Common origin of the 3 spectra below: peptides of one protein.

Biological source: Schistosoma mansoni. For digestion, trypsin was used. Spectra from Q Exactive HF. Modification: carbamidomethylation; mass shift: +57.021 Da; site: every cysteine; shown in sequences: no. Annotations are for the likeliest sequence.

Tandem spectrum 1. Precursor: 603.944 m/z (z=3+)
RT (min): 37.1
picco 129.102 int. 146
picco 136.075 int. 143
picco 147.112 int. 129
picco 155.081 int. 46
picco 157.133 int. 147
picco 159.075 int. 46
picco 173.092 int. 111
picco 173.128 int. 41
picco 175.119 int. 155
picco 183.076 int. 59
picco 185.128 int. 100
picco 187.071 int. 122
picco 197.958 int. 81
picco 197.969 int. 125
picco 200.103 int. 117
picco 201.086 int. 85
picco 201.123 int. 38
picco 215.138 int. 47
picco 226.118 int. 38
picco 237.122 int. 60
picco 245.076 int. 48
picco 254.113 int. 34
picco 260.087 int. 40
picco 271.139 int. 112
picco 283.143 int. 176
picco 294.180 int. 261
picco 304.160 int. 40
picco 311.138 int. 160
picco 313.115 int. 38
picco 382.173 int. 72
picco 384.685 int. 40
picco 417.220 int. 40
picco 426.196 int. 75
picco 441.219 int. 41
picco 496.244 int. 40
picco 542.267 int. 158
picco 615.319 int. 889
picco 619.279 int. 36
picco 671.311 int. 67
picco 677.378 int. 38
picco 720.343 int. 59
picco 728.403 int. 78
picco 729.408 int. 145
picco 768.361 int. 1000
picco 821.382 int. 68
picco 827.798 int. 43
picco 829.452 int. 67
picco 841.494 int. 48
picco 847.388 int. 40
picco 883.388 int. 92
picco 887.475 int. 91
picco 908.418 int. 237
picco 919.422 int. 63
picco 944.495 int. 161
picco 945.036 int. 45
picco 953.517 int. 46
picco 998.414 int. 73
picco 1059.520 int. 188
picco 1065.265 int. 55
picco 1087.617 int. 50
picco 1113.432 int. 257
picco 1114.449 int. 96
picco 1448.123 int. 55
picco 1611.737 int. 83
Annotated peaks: 768.36 y6; 1113.43 y9; 542.27 y4; 175.12 y1; 271.14 internal AAQ; 173.09 a2; 883.39 y7; 201.09 b2; 998.41 y8; 382.17 b4-H2O; 671.31 y5; 183.08 b2-H2O; 441.22 y3; 384.69 y6^2; 304.16 y2; 254.11 b3-H2O
ID: EAAQLALDDDPETHER (firm, 99%)

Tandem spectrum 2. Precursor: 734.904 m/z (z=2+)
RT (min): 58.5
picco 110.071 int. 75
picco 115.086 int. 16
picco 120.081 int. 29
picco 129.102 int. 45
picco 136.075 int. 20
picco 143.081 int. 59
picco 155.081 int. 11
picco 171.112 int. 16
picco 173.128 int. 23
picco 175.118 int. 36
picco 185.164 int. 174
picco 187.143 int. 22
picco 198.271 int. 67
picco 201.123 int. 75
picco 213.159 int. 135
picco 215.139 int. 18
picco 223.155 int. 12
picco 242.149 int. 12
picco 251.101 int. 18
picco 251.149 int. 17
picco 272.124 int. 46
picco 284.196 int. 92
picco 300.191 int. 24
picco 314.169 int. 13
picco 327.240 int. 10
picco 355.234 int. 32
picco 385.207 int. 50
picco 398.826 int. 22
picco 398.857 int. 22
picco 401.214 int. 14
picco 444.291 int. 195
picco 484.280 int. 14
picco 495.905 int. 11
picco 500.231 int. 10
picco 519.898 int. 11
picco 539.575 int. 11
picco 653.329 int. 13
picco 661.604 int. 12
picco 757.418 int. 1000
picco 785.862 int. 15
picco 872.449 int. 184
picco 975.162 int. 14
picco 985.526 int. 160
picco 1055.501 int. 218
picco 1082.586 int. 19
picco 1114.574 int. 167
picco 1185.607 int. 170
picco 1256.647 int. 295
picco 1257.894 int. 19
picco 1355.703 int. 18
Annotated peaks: 757.42 y7; 1256.65 y12; 444.29 y4; 872.45 y8; 185.16 a2; 1185.61 y11; 1114.57 y10; 985.53 y9; 213.16 b2; 284.20 b3; 143.08 internal AA; 385.21 internal AAEL; 272.12 internal AAE; 175.12 y1; 355.23 b4; 1355.70 y13; 115.09 internal AA-CO; 171.11 internal VA; 484.28 b5; 314.17 internal AEL; 242.15 internal VAA; 327.24 a4
ID: LVAAELDPTDGLVR (firm, 99%)

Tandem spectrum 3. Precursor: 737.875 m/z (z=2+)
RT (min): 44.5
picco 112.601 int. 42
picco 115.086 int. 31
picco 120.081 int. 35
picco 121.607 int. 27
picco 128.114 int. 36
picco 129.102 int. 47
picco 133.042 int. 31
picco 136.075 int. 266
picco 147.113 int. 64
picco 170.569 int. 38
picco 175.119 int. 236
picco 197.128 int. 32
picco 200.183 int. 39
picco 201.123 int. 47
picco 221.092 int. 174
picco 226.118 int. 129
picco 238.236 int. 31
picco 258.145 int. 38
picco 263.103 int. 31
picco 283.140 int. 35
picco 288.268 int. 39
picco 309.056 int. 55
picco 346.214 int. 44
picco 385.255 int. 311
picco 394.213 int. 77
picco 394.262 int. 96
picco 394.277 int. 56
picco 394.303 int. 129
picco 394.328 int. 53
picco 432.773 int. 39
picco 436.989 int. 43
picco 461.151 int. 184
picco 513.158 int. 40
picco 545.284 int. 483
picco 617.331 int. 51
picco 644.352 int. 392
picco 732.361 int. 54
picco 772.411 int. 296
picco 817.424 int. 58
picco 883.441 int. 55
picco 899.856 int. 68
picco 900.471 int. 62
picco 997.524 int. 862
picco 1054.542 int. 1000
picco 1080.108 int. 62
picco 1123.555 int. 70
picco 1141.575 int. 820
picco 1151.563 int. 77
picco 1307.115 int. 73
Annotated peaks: 1054.54 y9; 997.52 y8; 1141.58 y10; 545.28 y4; 644.35 y5; 385.26 y3; 772.41 y6; 136.08 immonium Y; 175.12 y1; 221.09 b2; 226.12 internal PQ; 1123.56 y10-H2O; 900.47 y7; 883.44 y7-NH3; 201.12 internal LS; 258.15 internal GLS; 283.14 internal GPQ; 133.04 immonium C(cam)
ID: YGLSGPQQVCPIR (firm, 99%)

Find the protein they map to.
Putative atp-dependent transporter (G4VB63).

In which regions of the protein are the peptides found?
EAAQLALDDDPETHER (203-218), LVAAELDPTDGLVR (472-485), YGLSGPQQVCPIR (533-545).

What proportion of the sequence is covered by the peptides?
Coverage: 43 of 644 residues, 7%.